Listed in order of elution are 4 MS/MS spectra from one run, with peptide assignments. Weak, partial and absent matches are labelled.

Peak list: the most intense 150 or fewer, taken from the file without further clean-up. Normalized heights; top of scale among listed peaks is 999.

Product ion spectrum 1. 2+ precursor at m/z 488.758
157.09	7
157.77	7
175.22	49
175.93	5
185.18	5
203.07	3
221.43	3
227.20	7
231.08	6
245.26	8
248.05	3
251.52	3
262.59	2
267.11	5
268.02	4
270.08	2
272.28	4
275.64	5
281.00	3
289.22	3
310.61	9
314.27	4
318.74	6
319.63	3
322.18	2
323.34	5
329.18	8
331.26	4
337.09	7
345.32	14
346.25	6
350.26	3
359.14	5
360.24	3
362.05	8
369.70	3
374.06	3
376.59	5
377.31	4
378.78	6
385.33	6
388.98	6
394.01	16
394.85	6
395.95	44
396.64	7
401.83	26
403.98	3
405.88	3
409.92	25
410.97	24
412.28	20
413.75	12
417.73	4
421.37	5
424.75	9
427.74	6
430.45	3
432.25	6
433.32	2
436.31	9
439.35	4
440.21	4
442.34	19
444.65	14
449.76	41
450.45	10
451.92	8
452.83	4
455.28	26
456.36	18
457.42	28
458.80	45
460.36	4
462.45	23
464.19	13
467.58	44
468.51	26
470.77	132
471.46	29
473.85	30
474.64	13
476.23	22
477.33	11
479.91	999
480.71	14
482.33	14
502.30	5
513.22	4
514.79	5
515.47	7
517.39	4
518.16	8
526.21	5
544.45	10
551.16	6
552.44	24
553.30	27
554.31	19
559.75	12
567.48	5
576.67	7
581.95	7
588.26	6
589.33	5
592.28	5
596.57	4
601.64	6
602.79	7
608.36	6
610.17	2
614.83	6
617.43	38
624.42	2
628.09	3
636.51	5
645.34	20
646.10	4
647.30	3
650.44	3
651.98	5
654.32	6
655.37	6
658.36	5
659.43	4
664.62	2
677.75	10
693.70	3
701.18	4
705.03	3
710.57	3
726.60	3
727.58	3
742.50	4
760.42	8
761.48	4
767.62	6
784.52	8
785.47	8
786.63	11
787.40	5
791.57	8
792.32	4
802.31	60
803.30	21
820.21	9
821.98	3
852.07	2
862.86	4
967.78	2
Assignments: none made
Matches: unassigned

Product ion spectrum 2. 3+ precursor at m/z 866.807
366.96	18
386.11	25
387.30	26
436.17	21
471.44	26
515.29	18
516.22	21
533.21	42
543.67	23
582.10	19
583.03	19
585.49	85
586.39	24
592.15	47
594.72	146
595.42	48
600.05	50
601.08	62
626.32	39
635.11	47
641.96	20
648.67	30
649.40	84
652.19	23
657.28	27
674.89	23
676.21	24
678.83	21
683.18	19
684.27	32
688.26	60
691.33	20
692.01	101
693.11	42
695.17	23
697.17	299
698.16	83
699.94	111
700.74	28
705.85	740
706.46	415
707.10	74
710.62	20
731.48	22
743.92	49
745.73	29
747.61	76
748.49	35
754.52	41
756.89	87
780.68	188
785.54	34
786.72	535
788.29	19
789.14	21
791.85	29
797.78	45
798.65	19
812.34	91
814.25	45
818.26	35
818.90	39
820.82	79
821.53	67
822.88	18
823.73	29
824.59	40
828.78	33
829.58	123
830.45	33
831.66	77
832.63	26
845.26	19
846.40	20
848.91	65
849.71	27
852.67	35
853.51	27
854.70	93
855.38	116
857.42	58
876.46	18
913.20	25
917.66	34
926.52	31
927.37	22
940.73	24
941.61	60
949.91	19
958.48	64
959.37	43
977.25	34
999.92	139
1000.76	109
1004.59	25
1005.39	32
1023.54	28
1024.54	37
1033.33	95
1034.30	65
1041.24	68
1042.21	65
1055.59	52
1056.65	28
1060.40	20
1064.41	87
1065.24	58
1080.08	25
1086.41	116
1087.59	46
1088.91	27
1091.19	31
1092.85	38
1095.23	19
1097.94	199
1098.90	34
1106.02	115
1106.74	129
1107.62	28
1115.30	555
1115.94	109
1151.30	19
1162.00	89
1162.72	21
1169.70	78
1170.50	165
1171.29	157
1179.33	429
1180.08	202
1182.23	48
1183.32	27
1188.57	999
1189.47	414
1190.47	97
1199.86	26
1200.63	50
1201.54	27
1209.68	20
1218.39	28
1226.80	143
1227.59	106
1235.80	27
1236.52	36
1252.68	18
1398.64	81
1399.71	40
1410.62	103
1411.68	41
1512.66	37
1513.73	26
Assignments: none made
Matches: none found

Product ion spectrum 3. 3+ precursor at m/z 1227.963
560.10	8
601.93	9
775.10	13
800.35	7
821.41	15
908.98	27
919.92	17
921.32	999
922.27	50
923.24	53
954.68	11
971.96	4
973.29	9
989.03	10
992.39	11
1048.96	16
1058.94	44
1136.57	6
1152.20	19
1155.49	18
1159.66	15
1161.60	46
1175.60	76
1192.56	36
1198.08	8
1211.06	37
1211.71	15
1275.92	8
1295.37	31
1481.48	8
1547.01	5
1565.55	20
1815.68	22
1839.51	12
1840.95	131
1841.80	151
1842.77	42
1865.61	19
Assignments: none made
Matches: no confident match

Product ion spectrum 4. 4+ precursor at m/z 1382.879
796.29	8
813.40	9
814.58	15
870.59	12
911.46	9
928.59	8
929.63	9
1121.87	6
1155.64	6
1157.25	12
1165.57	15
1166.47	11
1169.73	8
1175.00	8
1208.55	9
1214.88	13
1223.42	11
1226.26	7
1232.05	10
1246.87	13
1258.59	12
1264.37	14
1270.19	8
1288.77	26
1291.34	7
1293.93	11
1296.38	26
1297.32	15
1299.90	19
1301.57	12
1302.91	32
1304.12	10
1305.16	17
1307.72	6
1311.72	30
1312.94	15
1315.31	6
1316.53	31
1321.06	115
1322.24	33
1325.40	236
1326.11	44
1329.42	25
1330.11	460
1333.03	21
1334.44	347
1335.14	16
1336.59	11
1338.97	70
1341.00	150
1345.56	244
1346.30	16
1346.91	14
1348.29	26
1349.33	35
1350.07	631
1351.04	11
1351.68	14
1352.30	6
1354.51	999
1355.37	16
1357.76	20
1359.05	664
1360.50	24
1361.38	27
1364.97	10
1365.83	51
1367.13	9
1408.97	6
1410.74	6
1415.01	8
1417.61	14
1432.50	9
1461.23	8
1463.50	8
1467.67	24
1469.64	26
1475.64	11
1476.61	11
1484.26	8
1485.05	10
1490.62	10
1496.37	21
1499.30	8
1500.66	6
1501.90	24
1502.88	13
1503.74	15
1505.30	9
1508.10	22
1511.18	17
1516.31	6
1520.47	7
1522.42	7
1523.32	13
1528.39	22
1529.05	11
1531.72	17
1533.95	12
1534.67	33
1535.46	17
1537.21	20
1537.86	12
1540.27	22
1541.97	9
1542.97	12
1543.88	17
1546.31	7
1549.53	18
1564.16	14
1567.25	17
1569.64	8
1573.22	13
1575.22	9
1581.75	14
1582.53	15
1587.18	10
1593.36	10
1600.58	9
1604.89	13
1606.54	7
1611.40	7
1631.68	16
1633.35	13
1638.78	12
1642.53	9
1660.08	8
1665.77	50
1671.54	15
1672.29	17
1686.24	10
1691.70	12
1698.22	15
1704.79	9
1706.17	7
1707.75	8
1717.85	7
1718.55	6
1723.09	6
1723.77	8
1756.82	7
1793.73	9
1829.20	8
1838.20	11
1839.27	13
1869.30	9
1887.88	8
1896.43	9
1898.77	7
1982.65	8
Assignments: none made
Matches: no peptide assigned

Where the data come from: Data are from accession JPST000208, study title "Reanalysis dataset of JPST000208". The biological source of the sample is Homo sapiens. Experimental condition: material: cultured cells; health: colorectal cancer; mixed cell lines: SW480 (non-metastatic) and SW620 (metastatic). For digestion, trypsin was used. Mass spectrometer: LTQ Orbitrap Velos. The fragment scans are low resolution (about ±0.5 m/z).